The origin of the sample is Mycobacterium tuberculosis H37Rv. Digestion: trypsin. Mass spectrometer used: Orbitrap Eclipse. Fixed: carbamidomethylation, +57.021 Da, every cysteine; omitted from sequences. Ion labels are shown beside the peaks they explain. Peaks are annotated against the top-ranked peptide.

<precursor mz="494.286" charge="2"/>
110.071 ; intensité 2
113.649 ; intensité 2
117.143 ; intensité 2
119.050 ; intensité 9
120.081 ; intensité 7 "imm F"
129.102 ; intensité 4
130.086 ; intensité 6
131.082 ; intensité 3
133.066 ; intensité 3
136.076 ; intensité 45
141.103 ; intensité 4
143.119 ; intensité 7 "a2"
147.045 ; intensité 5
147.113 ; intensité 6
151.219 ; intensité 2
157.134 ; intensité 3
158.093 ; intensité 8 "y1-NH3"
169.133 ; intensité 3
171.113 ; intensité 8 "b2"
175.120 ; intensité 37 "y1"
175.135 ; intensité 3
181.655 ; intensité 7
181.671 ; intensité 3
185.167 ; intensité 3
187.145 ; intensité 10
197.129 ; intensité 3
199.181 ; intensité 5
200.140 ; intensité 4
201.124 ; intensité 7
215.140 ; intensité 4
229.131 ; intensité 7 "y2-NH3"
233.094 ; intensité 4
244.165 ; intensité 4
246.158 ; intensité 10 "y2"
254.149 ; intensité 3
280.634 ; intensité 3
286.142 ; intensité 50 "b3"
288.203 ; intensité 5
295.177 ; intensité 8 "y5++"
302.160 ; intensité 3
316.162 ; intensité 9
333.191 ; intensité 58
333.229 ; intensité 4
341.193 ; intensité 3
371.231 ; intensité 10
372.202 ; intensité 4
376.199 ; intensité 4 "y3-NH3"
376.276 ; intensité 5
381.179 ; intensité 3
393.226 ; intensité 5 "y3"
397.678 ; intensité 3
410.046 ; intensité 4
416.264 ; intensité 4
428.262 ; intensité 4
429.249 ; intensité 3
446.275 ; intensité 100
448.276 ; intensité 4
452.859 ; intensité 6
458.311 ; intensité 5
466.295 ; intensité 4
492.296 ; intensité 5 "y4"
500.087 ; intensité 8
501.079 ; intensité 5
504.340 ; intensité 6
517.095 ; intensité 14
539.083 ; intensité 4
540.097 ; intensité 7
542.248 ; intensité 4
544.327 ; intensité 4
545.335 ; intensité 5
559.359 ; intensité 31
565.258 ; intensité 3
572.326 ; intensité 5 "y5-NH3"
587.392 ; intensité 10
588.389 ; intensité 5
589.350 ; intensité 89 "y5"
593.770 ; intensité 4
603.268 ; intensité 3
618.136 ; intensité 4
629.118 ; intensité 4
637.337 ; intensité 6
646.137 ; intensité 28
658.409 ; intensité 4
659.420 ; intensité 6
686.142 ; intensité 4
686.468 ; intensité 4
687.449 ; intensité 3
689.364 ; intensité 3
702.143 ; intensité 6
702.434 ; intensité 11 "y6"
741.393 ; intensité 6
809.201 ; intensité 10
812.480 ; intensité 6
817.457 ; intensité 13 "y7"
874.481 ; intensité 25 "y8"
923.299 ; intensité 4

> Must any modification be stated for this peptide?
No, none to report.

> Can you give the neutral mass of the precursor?
Computed: 986.557 Da. Method: (m/z − 1.00728) × 2.

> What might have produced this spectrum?
LGDLPVFAR
How sure: 99%

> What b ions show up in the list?
b2 and b3.